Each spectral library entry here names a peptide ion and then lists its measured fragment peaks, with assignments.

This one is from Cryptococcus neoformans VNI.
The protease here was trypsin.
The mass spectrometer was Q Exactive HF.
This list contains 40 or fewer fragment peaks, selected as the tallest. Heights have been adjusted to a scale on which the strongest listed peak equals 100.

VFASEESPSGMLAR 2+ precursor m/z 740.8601
70.066 18 imm. P
72.081 30 imm. V
74.061 5
86.097 22 imm. L/I
120.081 32 imm. F
129.102 9
136.076 9
147.076 10
159.076 6 internal AS
159.092 10
171.113 5
175.119 15 y1
177.102 6
205.097 7
212.103 9
217.082 7 internal SE
219.112 5 internal FA
219.149 85 a2
246.156 11 y2
247.144 100 b2
270.108 5
272.087 6
290.098 6
313.150 8
318.181 44 b3
346.123 7 internal SEE
359.240 11 y3
387.204 7 b4-H2O
405.213 11 b4
435.187 5 internal FASE
445.208 5
513.771 12
516.247 9 b5-H2O
534.253 7 b5
547.304 6 y5
663.298 6 b6
714.173 5
714.388 13
731.387 44 y7
818.417 20 y8
Conf.: confident, 99%